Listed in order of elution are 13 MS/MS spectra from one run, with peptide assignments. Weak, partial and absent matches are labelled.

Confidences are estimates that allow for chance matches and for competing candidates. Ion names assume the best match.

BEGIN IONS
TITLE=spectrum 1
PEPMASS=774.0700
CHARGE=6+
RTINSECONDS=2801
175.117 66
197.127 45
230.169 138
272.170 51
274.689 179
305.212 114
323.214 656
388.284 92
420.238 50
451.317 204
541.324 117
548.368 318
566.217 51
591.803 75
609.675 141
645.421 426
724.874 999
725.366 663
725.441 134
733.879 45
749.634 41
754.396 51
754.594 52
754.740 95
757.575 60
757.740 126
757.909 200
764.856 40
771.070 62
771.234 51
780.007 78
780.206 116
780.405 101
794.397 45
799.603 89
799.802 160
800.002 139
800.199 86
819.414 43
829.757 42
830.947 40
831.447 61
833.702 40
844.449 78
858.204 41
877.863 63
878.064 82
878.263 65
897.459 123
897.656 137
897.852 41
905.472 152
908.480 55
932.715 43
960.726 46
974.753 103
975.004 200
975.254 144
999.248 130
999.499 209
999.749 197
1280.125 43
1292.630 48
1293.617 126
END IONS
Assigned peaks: 274.69: y2^2+; 305.21: cleaved tag; 323.21: y3^2+; 420.24: b1; 451.32: y1; 541.32: b5^2+; 548.37: y2; 566.22: internal-PSDHE; 609.68: y11^3+; 645.42: y3; 757.58: precursor-H3PO4^6+; 757.74: precursor-H3PO4^6+ isotope; 757.91: precursor-H3PO4^6+ 2nd isotope; 771.07: precursor-NH3^6+; 771.23: precursor-NH3^6+ isotope; 844.45: b17^3+; 999.50: b22^3+
Hits:
* [TMTpro]-DAASK[TMTpro]PSGEGSFSK[TMTpro]PGDGGS[Phospho]PSK[TMTpro]PSDHEPPK[TMTpro] as its M+1 isotope - long shot, 25%
* [TMTpro]-DAASK[TMTpro]PSGEGSFSK[TMTpro]PGDGGSPSK[TMTpro]PS[Phospho]DHEPPK[TMTpro] as its M+1 isotope - long shot, 20%
* [TMTpro]-DAASK[TMTpro]PSGEGS[Phospho]FSK[TMTpro]PGDGGSPSK[TMTpro]PSDHEPPK[TMTpro] as its M+1 isotope - long shot, 10%
* [TMTpro]-DAASK[TMTpro]PS[Phospho]GEGSFSK[TMTpro]PGDGGSPSK[TMTpro]PSDHEPPK[TMTpro] as its M+1 isotope - long shot, 10%
Precursor neutral mass: 4638.376 Da (M+1 peak)

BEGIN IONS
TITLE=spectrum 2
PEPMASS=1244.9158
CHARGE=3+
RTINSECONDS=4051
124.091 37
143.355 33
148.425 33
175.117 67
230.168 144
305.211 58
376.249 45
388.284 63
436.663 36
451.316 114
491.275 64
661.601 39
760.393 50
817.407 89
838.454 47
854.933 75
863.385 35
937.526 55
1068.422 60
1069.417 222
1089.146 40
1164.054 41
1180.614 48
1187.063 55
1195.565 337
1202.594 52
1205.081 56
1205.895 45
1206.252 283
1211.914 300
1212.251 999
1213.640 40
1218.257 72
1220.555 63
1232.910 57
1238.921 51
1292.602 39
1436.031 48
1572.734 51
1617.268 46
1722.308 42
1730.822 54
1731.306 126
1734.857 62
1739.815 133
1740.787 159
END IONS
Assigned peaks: 175.12: y1; 305.21: cleaved tag; 376.25: b1; 491.28: b2; 760.39: y8; 817.41: y9; 838.45: b5; 854.93: y14^2+; 937.53: b6; 1180.61: b9; 1211.91: precursor-H3PO4^3+; 1212.25: precursor-H3PO4^3+ isotope; 1238.92: precursor-NH3^3+
Hits:
* [TMTpro]-ADFTVVAGDEGSSTTGGS[Phospho]SEENK[TMTpro]GPSGSAVSR as its M+1 isotope - long shot, 25%
* [TMTpro]-ADFTVVAGDEGS[Phospho]STTGGSSEENK[TMTpro]GPSGSAVSR as its M+1 isotope - long shot, 20%
* [TMTpro]-ADFTVVAGDEGSS[Phospho]TTGGSSEENK[TMTpro]GPSGSAVSR as its M+1 isotope - long shot, 20%
* [TMTpro]-ADFTVVAGDEGSST[Phospho]TGGSSEENK[TMTpro]GPSGSAVSR as its M+1 isotope - long shot, 10%
Precursor neutral mass: 3731.726 Da (M+1 peak)

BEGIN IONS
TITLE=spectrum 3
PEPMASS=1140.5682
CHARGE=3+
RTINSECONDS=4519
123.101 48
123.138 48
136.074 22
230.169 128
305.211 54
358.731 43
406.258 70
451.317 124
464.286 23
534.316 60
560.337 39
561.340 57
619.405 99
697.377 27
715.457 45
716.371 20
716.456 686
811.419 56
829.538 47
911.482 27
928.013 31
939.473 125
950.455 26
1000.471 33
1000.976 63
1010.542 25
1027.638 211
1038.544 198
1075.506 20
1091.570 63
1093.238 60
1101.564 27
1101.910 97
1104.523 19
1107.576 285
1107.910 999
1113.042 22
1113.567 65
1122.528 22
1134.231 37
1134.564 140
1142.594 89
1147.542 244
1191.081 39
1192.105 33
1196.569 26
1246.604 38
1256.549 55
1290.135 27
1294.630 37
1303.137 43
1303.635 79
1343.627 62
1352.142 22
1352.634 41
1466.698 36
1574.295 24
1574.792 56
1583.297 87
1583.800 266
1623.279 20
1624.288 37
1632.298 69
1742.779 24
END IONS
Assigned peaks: 136.07: immonium Y; 305.21: cleaved tag; 358.73: y4^2+; 406.26: b1; 451.32: y1; 534.32: b2; 619.41: y3; 697.38: b3; 716.46: y4; 811.42: b4; 829.54: y5; 911.48: a5; 928.01: y14-H3PO4^2+; 939.47: b5; 1000.47: b14^2+; 1000.98: b14^2+ isotope; 1027.64: y7; 1038.54: b6; 1104.52: b16-NH3^2+; 1107.58: precursor-H3PO4^3+; 1107.91: precursor-H3PO4^3+ isotope; 1113.04: b16^2+; 1134.23: precursor-H2O^3+; 1134.56: precursor-NH3^3+; 1147.54: b17-H3PO4^2+; 1191.08: y18^2+; 1246.60: b19-H3PO4^2+; 1303.14: b20-H3PO4^2+; 1303.64: b20-H3PO4^2+ isotope; 1466.70: b10
Hits:
* [TMTpro]-TQYNQVPSEDFERTPQS[Phospho]PTLPPAK[TMTpro] as its M+1 isotope - very likely, 95%
Modifications: a TMTpro tag on the N-terminus, phosphorylation on S17 and a TMTpro tag on K24; Bonds covered: 14 of 23; Precursor neutral mass: 3418.683 Da (M+1 peak)

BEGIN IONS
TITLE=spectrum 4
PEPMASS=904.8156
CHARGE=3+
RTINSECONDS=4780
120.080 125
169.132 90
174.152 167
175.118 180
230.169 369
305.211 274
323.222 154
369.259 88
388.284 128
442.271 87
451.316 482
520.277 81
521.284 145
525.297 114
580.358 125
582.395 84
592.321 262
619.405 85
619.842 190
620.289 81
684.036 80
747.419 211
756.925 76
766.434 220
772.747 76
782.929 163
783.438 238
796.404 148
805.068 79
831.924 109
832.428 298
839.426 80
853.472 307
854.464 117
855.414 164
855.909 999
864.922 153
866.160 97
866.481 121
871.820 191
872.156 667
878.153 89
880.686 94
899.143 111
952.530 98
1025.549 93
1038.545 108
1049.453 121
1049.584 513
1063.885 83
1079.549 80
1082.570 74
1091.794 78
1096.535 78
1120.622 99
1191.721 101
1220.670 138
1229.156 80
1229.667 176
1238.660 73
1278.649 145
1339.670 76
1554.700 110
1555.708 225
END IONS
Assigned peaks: 305.21: cleaved tag; 369.26: b1^2+; 451.32: y1; 525.30: y6^2+; 580.36: y2; 747.42: b8-H3PO4^2+; 766.43: y3; 796.40: b8^2+; 831.92: b9^2+; 832.43: b9^2+ isotope; 853.47: y4; 871.82: precursor-H3PO4^3+; 872.16: precursor-H3PO4^3+ isotope; 952.53: y5; 1049.58: y6; 1120.62: y7
Hits:
* [TMTpro]-K[TMTpro]SSLT[Phospho]QEEAPVSWEK[TMTpro] as its M+1 isotope - toss-up, 45%
* [TMTpro]-K[TMTpro]SS[Phospho]LTQEEAPVSWEK[TMTpro] as its M+1 isotope - long shot, 35%
* [TMTpro]-K[TMTpro]S[Phospho]SLTQEEAPVSWEK[TMTpro] as its M+1 isotope - long shot, 15%
Precursor neutral mass: 2711.425 Da (M+1 peak)

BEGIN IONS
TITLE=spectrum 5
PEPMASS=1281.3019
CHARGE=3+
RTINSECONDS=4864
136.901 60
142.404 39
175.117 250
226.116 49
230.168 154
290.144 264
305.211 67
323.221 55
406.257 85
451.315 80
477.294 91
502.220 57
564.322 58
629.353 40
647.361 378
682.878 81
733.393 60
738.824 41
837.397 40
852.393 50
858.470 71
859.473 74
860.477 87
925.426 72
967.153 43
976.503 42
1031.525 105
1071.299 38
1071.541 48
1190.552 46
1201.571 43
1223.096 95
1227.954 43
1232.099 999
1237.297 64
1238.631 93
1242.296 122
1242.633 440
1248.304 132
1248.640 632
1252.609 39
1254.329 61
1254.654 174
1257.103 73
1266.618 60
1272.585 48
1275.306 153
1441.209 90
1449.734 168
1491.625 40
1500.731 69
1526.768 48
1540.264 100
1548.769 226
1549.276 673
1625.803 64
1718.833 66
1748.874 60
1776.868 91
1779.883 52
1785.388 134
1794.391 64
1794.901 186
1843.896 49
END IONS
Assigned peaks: 175.12: y1; 290.14: y2; 305.21: cleaved tag; 406.26: b1; 477.29: b2; 502.22: y4; 564.32: b3; 647.36: b4-H3PO4; 682.88: y12^2+; 925.43: b6-H2O; 1031.53: y19^2+; 1248.30: precursor-H3PO4^3+; 1248.64: precursor-H3PO4^3+ isotope; 1441.21: y28-NH3^2+; 1449.73: y28^2+; 1540.26: y30-NH3^2+; 1548.77: y30^2+; 1549.28: y30^2+ isotope; 1748.87: y16-NH3
Hits:
* [TMTpro]-TAST[Phospho]PTPPQTGGGLEPQANGETPQVAVIVRPDDR as its M+1 isotope - very likely, 85%
Modifications: a TMTpro tag on the N-terminus and phosphorylation on T4; Bonds covered: 10 of 33; Precursor neutral mass: 3840.884 Da (M+1 peak)

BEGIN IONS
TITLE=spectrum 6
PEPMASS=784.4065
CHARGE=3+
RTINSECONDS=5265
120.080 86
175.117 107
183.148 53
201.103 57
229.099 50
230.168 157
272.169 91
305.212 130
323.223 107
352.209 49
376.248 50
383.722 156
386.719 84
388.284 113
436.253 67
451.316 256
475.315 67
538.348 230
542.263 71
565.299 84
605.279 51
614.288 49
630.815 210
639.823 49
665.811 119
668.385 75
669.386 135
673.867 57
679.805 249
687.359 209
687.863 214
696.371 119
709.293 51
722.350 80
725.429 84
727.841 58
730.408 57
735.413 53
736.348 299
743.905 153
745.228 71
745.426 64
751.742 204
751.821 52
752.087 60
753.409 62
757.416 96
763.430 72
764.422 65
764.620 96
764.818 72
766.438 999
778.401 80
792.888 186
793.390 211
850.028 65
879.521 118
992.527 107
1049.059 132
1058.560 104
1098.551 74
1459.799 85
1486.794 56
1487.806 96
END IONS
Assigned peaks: 201.10: internal-PM-CO; 229.10: internal-PM; 305.21: cleaved tag; 352.21: b3^2+; 383.72: y4^2+; 386.72: b4-H3PO4^2+; 436.25: b5-H3PO4^2+; 451.32: y1; 538.35: y2; 542.26: b6^2+; 565.30: b8-H3PO4^2+; 605.28: b8-H2O^2+; 614.29: b8^2+; 630.82: b9-H3PO4^2+; 669.39: y3; 679.81: b9^2+; 687.36: b10-H3PO4^2+; 687.86: b10-H3PO4^2+ isotope; 727.84: b10-NH3^2+; 736.35: b10^2+; 743.91: b11-H3PO4^2+; 766.44: y4; 778.40: precursor-NH3^3+; 792.89: b11^2+; 793.39: b11^2+ isotope; 879.52: y5; 1486.79: b11-H3PO4; 1487.81: b11-H3PO4 isotope
Hits:
* [TMTpro]-RQNS[Phospho]VNSGMLLPMSK[TMTpro] as its M+1 isotope - near certain, 99%
Modifications: a TMTpro tag on the N-terminus, phosphorylation on S4 and a TMTpro tag on K15; Bonds covered: 9 of 14; Precursor neutral mass: 2350.198 Da (M+1 peak)

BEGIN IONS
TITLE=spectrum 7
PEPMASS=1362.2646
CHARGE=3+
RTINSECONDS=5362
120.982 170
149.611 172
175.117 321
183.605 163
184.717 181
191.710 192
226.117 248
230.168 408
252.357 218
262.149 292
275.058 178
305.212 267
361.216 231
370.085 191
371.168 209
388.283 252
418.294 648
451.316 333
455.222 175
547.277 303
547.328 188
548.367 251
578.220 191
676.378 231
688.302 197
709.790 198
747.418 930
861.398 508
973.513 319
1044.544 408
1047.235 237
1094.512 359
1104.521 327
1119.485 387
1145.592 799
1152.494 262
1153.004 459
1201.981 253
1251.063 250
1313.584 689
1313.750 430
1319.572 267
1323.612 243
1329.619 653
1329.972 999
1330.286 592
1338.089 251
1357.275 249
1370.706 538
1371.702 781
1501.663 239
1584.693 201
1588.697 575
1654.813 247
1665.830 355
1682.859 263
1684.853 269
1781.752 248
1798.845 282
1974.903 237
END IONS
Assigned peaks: 175.12: y1; 226.12: internal-PQ; 262.15: y2; 305.21: cleaved tag; 361.22: y3; 418.29: b1; 547.28: y5; 547.33: b2; 676.38: b3; 747.42: b4; 861.40: y8; 973.51: b6; 1044.54: b7; 1119.49: y10; 1145.59: b8; 1152.49: y22-H3PO4^2+; 1153.00: y22-H3PO4^2+ isotope; 1319.57: y12; 1370.71: b10; 1371.70: b10 isotope; 1501.66: y14-H3PO4; 1588.70: y15-H3PO4; 1665.83: b13-NH3; 1682.86: b13; 1781.75: y16-H2O; 1798.85: y17-H3PO4
Hits:
* [TMTpro]-IEEAPEATPQPSQPGPSS[Phospho]PISLS[Phospho]AEEENAEGEVSR as its M+1 isotope - likely, 70%
* [TMTpro]-IEEAPEATPQPSQPGPS[Phospho]SPISLS[Phospho]AEEENAEGEVSR as its M+1 isotope - long shot, 15%
* [TMTpro]-IEEAPEATPQPSQPGPSS[Phospho]PIS[Phospho]LSAEEENAEGEVSR as its M+1 isotope - long shot, 5%
Precursor neutral mass: 4083.772 Da (M+1 peak)

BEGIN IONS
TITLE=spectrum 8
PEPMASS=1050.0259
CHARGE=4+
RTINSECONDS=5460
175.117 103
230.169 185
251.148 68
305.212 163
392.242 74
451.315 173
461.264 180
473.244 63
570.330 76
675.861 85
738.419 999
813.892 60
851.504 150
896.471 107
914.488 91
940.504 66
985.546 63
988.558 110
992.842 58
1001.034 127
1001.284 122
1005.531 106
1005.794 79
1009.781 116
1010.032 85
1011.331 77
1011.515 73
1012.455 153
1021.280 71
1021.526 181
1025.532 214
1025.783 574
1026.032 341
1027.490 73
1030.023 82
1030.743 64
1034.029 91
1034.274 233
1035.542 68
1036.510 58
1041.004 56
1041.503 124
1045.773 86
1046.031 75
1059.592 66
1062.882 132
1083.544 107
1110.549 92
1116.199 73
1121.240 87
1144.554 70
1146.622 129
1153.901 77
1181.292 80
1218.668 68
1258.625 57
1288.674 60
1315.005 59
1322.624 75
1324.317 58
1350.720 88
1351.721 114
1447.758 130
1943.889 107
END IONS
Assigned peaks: 175.12: y1; 305.21: cleaved tag; 392.24: b1; 461.26: b2-H3PO4; 570.33: y6; 738.42: y8; 851.50: y9; 914.49: b6-H3PO4; 940.50: b11-H3PO4^2+; 988.56: y10; 1011.52: y20^2+; 1012.46: b6; 1025.53: precursor-H3PO4^4+; 1025.78: precursor-H3PO4^4+ isotope; 1026.03: precursor-H3PO4^4+ 2nd isotope; 1034.03: precursor-CH4SO^4+; 1034.27: precursor-CH4SO^4+ isotope; 1045.77: precursor-NH3^4+; 1046.03: precursor-NH3^4+ isotope; 1059.59: y11; 1110.55: y22^2+; 1116.20: b24^3+; 1146.62: y12; 1153.90: b25^3+; 1447.76: y15
Hits:
* [TMTpro]-SS[Phospho]PQLDPLRK[TMTpro]S[Phospho]PTM[Oxidation]EQAVQ[Deamidated]TASAHLPAPAAVGR - toss-up, 50%
* [TMTpro]-SS[Phospho]PQLDPLRK[TMTpro]S[Phospho]PTM[Oxidation]EQAVQTASAHLPAPAAVGR as its M+1 isotope - long shot, 25%
* [TMTpro]-SS[Phospho]PQLDPLRK[TMTpro]S[Phospho]PTM[Oxidation]EQ[Deamidated]AVQTASAHLPAPAAVGR - long shot, 10%
Precursor neutral mass: 4196.074 Da

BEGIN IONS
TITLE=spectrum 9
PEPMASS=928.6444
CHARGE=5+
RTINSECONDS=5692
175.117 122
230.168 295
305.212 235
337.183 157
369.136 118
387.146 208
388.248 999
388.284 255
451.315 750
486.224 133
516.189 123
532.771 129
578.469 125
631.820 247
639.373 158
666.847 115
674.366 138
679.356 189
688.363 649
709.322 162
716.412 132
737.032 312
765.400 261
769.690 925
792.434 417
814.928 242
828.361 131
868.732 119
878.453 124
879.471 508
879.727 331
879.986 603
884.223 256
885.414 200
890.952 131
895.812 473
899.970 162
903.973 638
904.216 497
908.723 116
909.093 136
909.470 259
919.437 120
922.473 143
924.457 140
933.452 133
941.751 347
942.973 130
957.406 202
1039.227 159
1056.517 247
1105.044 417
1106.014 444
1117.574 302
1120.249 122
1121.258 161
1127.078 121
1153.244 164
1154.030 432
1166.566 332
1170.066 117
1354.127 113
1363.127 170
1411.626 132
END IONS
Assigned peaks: 305.21: cleaved tag; 387.15: internal-PSSD; 451.32: y1; 486.22: b1; 516.19: internal-PSSDE; 532.77: b6^2+; 631.82: b8^2+; 639.37: b9-H3PO4^2+; 679.36: b9-H2O^2+; 688.36: b9^2+; 716.41: b11-H3PO4^2+; 765.40: b11^2+; 769.69: y17^3+; 792.43: y4; 814.93: b12^2+; 899.97: b14-H2O^2+; 933.45: b5-H2O; 1056.52: y16-H3PO4^2+; 1105.04: y17-H3PO4^2+; 1117.57: b19-H3PO4^2+; 1154.03: y17^2+; 1166.57: b19^2+; 1411.63: y22^2+
Hits:
* [TMTpro]-T[Phospho]PPRDLPTIPGVTSPSSDEPPMEASQSHLRNS[Phospho]PEDK[TMTpro] as its M+1 isotope - likely, 65%
* [TMTpro]-T[Phospho]PPRDLPTIPGVTSPSSDEPPMEASQS[Phospho]HLRNSPEDK[TMTpro] as its M+1 isotope - long shot, 15%
* [TMTpro]-T[Phospho]PPRDLPTIPGVTSPSSDEPPMEAS[Phospho]QSHLRNSPEDK[TMTpro] as its M+1 isotope - long shot, 10%
Precursor neutral mass: 4638.186 Da (M+1 peak)

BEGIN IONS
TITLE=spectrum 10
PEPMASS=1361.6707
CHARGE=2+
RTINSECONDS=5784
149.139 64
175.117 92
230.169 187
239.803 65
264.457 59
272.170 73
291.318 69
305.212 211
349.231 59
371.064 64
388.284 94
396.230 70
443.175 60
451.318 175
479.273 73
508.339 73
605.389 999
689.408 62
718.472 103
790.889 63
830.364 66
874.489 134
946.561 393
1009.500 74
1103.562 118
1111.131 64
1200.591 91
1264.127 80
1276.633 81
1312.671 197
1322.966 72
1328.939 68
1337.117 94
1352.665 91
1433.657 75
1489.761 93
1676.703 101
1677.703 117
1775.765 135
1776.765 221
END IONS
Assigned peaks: 305.21: cleaved tag; 451.32: y1; 479.27: b2; 508.34: y2; 605.39: y3; 689.41: b4; 718.47: y4; 874.49: b6; 946.56: y6; 1103.56: b8; 1352.67: precursor-NH3^2+; 1433.66: b11; 1676.70: b12; 1677.70: b12 isotope; 1775.77: b13; 1776.77: b13 isotope
Hits:
* [TMTpro]-SSPLGQNDNSEY[Phospho]VPMLPGK[TMTpro] as its M+1 isotope - very likely, 95%
Modifications: a TMTpro tag on the N-terminus, phosphorylation on Y12 and a TMTpro tag on K19; Bonds covered: 11 of 18; Precursor neutral mass: 2721.327 Da (M+1 peak)

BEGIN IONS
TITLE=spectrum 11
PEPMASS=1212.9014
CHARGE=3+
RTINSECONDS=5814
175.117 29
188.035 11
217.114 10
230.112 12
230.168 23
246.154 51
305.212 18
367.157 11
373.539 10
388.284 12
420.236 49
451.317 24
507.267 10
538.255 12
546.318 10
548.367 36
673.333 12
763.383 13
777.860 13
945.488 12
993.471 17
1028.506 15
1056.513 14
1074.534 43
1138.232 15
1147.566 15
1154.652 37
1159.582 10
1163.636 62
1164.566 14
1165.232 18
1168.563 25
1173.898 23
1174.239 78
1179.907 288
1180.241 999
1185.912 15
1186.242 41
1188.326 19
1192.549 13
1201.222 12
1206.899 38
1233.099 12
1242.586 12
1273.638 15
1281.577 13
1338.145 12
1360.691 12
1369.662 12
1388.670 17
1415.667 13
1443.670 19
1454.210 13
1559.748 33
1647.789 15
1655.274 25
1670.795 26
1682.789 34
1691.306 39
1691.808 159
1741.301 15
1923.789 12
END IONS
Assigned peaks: 175.12: y1; 230.11: internal-ATG; 246.15: y2; 305.21: cleaved tag; 420.24: b1; 507.27: b2; 673.33: y11^2+; 763.38: b4; 945.49: y8; 993.47: b6; 1056.51: y9-H2O; 1074.53: y9; 1179.91: precursor-H3PO4^3+; 1180.24: precursor-H3PO4^3+ isotope; 1206.90: precursor-NH3^3+; 1281.58: b20^2+; 1559.75: y28-H3PO4^2+
Hits:
* [TMTpro]-DSQQTEFTQNAATGLNIS[Phospho]RDETVLQEEAR as its M+1 isotope - long shot, 30%
* [TMTpro]-DSQQTEFTQNAAT[Phospho]GLNISRDETVLQEEAR as its M+1 isotope - long shot, 30%
* [TMTpro]-DSQQTEFTQNAAT[Phospho]GLN[Deamidated]ISRDETVLQEEAR - long shot, 25%
* [TMTpro]-DSQQTEFT[Phospho]QNAATGLNISRDETVLQEEAR as its M+1 isotope - long shot, 5%
Precursor neutral mass: 3635.682 Da (M+1 peak)

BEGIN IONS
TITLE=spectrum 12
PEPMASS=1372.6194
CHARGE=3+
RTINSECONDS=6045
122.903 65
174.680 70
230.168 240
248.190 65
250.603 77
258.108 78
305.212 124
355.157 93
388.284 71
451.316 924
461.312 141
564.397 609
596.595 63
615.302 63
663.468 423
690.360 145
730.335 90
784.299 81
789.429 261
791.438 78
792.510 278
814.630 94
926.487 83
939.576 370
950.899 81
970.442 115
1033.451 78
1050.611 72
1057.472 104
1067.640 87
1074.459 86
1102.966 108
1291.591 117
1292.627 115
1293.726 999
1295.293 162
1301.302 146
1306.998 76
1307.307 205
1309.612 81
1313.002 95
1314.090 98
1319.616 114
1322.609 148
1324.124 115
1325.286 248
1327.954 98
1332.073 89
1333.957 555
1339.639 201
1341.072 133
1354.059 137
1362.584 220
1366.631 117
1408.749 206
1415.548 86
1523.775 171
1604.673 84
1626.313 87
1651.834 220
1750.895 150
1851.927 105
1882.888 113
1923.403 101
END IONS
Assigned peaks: 258.11: internal-EQ; 305.21: cleaved tag; 355.16: internal-PEQ; 451.32: y1; 461.31: b1; 564.40: y2; 663.47: y3; 690.36: b3-H3PO4; 730.34: internal-PEQFEV; 789.43: b4-H3PO4; 792.51: y4; 926.49: y13^2+; 939.58: y5; 970.44: b5-H2O; 1050.61: y6-NH3; 1057.47: b6-H3PO4; 1067.64: y6; 1293.73: y8; 1339.64: precursor-H3PO4^3+; 1354.06: b21^2+; 1362.58: b22-H3PO4^2+; 1366.63: precursor-NH3^3+; 1408.75: y9; 1415.55: b8; 1523.78: y10; 1651.83: y11; 1750.90: y12; 1851.93: y13
Hits:
* [TMTpro]-RC[Carbamidomethyl]S[Phospho]VTS[Phospho]MESTVSSGTQTTVQDDPEQFEVIK[TMTpro] as its M+1 isotope - long shot, 25%
* [TMTpro]-RC[Carbamidomethyl]S[Phospho]VT[Phospho]SMESTVSSGTQTTVQDDPEQFEVIK[TMTpro] as its M+1 isotope - long shot, 20%
* [TMTpro]-RC[Carbamidomethyl]S[Phospho]VTSMESTVSS[Phospho]GTQTTVQDDPEQFEVIK[TMTpro] as its M+1 isotope - long shot, 10%
* [TMTpro]-RC[Carbamidomethyl]S[Phospho]VTSMESTVS[Phospho]SGTQTTVQDDPEQFEVIK[TMTpro] as its M+1 isotope - long shot, 10%
Precursor neutral mass: 4114.836 Da (M+1 peak)

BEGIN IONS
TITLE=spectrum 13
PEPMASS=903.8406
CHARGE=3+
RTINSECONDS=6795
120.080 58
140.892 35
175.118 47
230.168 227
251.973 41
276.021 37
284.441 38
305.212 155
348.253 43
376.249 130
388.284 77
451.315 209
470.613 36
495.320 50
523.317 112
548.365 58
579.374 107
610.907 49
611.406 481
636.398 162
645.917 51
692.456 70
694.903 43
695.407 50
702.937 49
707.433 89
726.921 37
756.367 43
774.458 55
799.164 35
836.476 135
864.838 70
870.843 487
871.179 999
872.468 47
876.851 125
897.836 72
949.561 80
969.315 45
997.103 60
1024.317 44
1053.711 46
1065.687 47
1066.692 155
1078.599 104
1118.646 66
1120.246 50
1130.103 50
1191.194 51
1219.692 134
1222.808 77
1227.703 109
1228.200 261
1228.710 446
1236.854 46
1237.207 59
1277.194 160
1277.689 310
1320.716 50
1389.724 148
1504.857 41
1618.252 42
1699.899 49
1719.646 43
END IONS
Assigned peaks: 120.08: immonium F; 305.21: cleaved tag; 348.25: a1; 376.25: b1; 451.32: y1; 495.32: a2; 523.32: b2; 579.37: y2; 611.41: y5^2+; 636.40: b3; 645.92: y6-H3PO4^2+; 692.46: y3; 694.90: y6^2+; 695.41: y6^2+ isotope; 702.94: y7-H3PO4^2+; 707.43: b4; 836.48: b5; 870.84: precursor-H3PO4^3+; 871.18: precursor-H3PO4^3+ isotope; 897.84: precursor-NH3^3+; 949.56: b6; 1078.60: b7; 1320.72: b9; 1389.72: b10-H3PO4
Hits:
* [TMTpro]-AFLAELEQNS[Phospho]PK[TMTpro]IQK[TMTpro] as its M+1 isotope - near certain, 98%
Modifications: a TMTpro tag on the N-terminus, phosphorylation on S10, a TMTpro tag on K12 and a TMTpro tag on K15; Bonds covered: 12 of 14; Precursor neutral mass: 2708.500 Da (M+1 peak)

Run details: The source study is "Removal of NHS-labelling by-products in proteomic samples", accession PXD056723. Species in the dataset: Homo sapiens and Bos taurus. Experimental condition: strain: Expi293; material: cell line tryptic peptides; treatment: pooled quench conditions; extract: phosphopeptide enriched (Zr IMAC); pooled channels: Tris, hydroxylamine, methylamine quench. Protease used: trypsin. The peptide ions were fragmented by HCD; the mass spectrometer was Orbitrap Ascend.